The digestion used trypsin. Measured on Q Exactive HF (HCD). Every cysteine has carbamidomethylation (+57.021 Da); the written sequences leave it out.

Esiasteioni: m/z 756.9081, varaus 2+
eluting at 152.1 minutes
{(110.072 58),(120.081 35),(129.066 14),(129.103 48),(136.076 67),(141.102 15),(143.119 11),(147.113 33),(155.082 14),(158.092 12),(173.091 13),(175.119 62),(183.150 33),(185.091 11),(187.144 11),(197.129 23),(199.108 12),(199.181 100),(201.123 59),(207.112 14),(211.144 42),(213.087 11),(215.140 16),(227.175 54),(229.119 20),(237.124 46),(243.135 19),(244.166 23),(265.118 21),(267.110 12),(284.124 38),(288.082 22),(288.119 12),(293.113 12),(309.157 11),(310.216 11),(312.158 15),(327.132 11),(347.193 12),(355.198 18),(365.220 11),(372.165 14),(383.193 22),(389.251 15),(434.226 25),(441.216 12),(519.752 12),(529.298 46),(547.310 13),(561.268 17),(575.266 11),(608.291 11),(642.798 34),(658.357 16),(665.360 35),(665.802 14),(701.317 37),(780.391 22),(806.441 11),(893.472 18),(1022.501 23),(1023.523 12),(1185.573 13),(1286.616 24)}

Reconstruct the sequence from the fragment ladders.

From precursor m/z 756.9081 and charge 2+, the neutral mass comes to 1511.802 Da.

y series, C-terminal end first, starting from the mass of water plus a proton (19.018):
y1 175.119: +156.101 = R
y3 389.251: +214.132 = a gap that may be L/I + T (this step gives no order)
y5 665.360: +276.109 = a gap that may be E + F (this step gives no order)
y6 780.391: +115.031 = D
y7 893.472: +113.081 = L/I
y8 1022.501: +129.029 = E
y9 1185.573: +163.072 = Y
y10 1286.616: +101.043 = T
From the end of the y ladder to the whole peptide (MH+): 226.19 = residues left unassigned

These singly charged ions give only part of the sequence: [226.19]TYELD[276.109][214.132]R. Read L as L or I.

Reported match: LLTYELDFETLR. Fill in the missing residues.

Gap 226.19 -> LL (226.168)
Gap 276.109 -> FE (276.111)
Gap 214.132 -> TL (214.132)
Total: 1511.787 Da calculated, 1511.802 Da from the precursor.

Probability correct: 99%
Peak identities:
199.181  a2
136.076  Imm-Y
175.119  y1
227.175  b2
665.360  y5
120.081  Imm-F
1286.616  y10
1022.501  y8
780.391  y6
893.472  y7
389.251  y3
1185.573  y9
158.092  y1-NH3
310.216  b3-H2O